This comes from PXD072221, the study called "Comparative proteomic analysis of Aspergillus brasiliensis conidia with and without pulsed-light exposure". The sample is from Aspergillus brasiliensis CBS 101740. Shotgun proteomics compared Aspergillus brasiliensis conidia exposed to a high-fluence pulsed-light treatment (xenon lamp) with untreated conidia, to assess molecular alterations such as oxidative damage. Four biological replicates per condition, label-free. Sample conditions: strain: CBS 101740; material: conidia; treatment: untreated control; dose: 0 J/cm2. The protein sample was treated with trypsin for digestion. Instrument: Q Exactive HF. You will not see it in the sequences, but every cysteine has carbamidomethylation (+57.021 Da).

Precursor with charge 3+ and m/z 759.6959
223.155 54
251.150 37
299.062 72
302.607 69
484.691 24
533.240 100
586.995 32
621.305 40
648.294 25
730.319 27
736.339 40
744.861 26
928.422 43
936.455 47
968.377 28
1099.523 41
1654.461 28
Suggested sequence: HIFTGHEQDIYSLDFAGNGR
Estimated probability: 90%
Mods: none
Intensity explained: 49%
Bonds covered: 6 of 19
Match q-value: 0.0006
Organism: Aspergillus brasiliensis
Peak labels:
621.31  y6
736.34  y7 +D
936.46  y9 +SL
1099.52  y10 +Y
251.15  b2 +HI
533.24  b9++
223.16  a2